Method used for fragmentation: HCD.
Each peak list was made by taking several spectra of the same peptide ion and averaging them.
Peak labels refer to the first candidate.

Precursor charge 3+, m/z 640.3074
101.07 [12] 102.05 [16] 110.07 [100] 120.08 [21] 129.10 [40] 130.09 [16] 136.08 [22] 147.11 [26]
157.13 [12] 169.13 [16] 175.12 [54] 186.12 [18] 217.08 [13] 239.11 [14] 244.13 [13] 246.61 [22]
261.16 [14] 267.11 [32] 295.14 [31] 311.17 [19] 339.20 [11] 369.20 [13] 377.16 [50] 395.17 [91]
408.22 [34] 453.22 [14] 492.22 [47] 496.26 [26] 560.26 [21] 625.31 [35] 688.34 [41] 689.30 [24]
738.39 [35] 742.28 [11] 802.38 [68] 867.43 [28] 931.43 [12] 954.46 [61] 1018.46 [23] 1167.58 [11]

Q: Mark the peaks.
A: 175.12 [y1 +R], 560.26 [y4 +TM[Oxidation]H], 689.30 [y5 +E], 931.43 [y7 +EL], 1018.46 [y8 +S], 267.11 [b2 +HE], 395.17 [b3 +Q], 492.22 [b4 +P], 246.61 [b4²⁺], 295.14 [b5²⁺ +P], 688.34 [b6 +V], 802.38 [b7 +N], 496.26 [y4-CH4SO], 625.31 [y5-CH4SO], 738.39 [y6-CH4SO], 867.43 [y7-CH4SO], 954.46 [y8-CH4SO], 1167.58 [y10-CH4SO], 377.16 [b3-H2O], 239.11 [a2], 217.08 [internal-SE], 311.17 [internal-PVN], 408.22 [internal-PPVN], 101.07 [Imm-Q], 102.05 [Imm-E], 110.07 [Imm-H]

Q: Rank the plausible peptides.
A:
1) HEQPPVNVSELETM[Oxidation]HR	99%